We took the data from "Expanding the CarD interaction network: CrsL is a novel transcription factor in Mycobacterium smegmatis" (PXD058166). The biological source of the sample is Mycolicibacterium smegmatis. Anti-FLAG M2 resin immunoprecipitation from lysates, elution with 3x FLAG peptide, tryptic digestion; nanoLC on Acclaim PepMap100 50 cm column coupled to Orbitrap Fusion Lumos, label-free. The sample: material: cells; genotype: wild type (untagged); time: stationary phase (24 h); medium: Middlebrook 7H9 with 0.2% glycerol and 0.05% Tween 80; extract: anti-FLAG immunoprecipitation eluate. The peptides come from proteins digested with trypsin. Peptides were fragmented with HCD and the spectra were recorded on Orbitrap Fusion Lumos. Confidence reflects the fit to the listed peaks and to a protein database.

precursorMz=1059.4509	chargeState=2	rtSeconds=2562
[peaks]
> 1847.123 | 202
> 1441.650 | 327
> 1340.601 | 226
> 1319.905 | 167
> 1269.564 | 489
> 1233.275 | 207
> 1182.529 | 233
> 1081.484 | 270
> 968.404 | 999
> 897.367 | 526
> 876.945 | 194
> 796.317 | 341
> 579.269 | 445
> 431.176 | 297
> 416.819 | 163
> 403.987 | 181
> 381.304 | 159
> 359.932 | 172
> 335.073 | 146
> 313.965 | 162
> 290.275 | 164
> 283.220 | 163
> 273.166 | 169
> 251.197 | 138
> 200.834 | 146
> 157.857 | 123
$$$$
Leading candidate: TEEAMDTASTIATGC(cam)PFC(cam)R (confidence 99%)
Modifications: carbamidomethylation on C15 and carbamidomethylation on C18; Elemental formula: C85H136N24O33S3; Calculated monoisotopic mass: 2116.8864 Da; Mass error: +0.4 ppm; Backbone bonds with an ion: 10 of 18; From protein: Iron-sulfur-binding reductase (MSMEI_0673, I7FE09); Protein's organism: Mycolicibacterium smegmatis; Residues whose order the peaks leave open: T1-A4, M5-D6, G14-C15, P16-R19
Assigned peaks:
- y8+, 968.40
- y7+, 897.37
- y11+, 1269.56
- y4+, 579.27
- y6+, 796.32
- y13+, 1441.65
- b4+, 431.18
- y9+, 1081.48
- y10+, 1182.53
- y12+, 1340.60